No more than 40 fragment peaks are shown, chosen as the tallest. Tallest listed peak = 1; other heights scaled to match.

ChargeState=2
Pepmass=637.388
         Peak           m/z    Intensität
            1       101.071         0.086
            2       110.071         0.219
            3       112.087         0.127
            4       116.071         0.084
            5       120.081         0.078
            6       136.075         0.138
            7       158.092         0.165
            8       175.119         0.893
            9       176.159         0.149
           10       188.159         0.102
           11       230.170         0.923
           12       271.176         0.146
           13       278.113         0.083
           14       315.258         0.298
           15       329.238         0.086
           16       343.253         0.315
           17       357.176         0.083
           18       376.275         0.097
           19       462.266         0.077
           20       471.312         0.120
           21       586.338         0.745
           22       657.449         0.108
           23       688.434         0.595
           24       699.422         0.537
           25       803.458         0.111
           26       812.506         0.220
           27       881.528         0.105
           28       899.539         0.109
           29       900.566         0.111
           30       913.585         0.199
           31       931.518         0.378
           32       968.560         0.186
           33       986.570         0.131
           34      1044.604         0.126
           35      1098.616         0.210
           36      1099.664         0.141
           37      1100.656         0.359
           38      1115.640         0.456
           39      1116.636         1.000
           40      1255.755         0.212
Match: (tmt)-IQDIISSIR (confident)
Modified residues: a TMT 6/10/11-plex tag on the N-terminus; Formula: C53[13C]4H101N14[15N]O17; Matched intensity: 62%; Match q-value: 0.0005; Protein match: Protein transport protein Sec24C (NEMVEDRAFT_v1g103120, A7S3D9); Observed mass: 1272.761 Da; Order taken from the database: none
Peak assignments:
- intact tag, 230.170
- y1, 175.119
- b3, 586.338
- y6, 688.434
- b4, 699.422
- y8, 931.518
- b1, 343.253
- a1, 315.258
- b5, 812.506
- b7-H2O, 968.560
- y1-NH3, 158.092
- y2-NH3, 271.176
- b7, 986.570
- imm(R-NH3), 112.087
- b2, 471.312
- y7, 803.458
- b6, 899.539
- b6-H2O, 881.528
- imm(Q), 101.071
- QDI internal, 357.176
- y4, 462.266

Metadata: Biological source: Nematostella vectensis. Sample conditions: material: decellularized mesoglea (extracellular matrix). Cleaved with trypsin. The measurements were made on Q Exactive.